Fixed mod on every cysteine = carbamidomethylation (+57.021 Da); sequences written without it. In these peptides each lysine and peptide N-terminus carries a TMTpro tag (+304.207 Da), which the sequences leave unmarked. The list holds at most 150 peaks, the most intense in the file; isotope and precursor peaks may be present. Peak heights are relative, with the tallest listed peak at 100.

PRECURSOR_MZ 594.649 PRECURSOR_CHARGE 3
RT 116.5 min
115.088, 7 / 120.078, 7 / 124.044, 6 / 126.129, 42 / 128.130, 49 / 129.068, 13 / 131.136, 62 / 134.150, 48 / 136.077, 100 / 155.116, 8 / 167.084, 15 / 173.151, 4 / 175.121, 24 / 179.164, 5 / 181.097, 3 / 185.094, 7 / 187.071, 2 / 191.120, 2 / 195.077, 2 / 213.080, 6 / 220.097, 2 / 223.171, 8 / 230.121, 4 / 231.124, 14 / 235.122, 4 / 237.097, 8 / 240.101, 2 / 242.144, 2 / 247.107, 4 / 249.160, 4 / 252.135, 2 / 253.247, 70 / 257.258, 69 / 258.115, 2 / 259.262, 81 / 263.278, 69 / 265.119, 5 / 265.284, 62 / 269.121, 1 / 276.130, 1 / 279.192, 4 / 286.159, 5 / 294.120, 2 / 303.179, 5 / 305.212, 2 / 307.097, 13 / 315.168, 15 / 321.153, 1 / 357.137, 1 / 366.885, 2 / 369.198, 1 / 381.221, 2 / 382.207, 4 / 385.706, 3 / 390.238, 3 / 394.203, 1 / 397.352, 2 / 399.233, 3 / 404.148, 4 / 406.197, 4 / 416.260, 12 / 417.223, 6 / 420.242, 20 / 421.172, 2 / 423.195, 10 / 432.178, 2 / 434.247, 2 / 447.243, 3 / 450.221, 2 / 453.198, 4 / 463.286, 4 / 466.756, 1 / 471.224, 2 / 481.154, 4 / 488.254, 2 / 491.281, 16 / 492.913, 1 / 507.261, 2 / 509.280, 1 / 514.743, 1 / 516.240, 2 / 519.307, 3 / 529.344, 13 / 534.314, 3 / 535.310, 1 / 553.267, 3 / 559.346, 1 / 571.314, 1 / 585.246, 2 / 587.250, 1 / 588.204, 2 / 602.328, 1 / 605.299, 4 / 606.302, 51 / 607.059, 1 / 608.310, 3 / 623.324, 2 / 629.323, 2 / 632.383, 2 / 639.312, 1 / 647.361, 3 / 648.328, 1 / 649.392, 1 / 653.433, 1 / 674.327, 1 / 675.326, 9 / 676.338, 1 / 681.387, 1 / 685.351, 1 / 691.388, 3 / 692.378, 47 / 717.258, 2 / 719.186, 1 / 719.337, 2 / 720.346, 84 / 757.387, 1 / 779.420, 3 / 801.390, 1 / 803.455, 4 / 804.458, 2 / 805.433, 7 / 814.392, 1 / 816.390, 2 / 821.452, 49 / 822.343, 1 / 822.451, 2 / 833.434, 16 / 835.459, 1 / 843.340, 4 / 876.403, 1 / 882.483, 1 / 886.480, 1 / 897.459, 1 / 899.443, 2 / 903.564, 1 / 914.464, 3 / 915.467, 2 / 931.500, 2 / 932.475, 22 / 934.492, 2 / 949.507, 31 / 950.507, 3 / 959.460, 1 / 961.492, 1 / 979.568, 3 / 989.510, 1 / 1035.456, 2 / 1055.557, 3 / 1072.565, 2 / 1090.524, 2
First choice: DADNIQEYLLQR
Posterior probability: 99%
Lower-ranked matches: nothing close
Elemental formula: C71[13C]7H125N19[15N]2O26 | Calculated mass: 1780.9280 Da | Matched intensity: 47% | Source protein: Aminopeptidase (Npepps, A0A8C2LKI6) | Protein positions: 902-913 | Taxon: Cricetulus griseus | Measured neutral mass: 1780.925 Da
Fragment assignments:
m/z 175.121: y1
m/z 303.179: y2
m/z 416.260: y3
m/z 529.344: y4
m/z 821.452: y6
m/z 949.507: y7
m/z 420.242: b1
m/z 491.281: b2
m/z 606.302: b3
m/z 720.346: b4
m/z 833.434: b5
m/z 961.492: b6
m/z 1090.524: b7
m/z 399.233: y3-NH3
m/z 803.455: y6-H2O
m/z 931.500: y7-H2O
m/z 932.475: y7-NH3
m/z 816.390: b5-NH3
m/z 463.286: a2
m/z 805.433: a5
m/z 390.238: int YLL
m/z 406.197: int EYL
m/z 421.172: int QEY
m/z 136.077: imm(Y)
m/z 305.212: cleaved tag
m/z 126.129: reporter ion
m/z 128.130: reporter ion
m/z 131.136: reporter ion
m/z 134.150: reporter ion
m/z 804.458: y6-H2O isotope
m/z 822.451: y6 isotope
m/z 950.507: y7 isotope

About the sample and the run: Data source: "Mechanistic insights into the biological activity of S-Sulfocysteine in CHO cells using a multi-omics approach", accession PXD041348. Organism: Cricetulus griseus. Recorded for this sample: run type: fraction series; strain: CHO-K1 GS; material: cells; extract: tryptic peptides, high pH reversed-phase fraction; fraction: fraction 2. Enzyme used for proteolysis: trypsin. Tandem mass spectra were obtained on timsTOF Pro.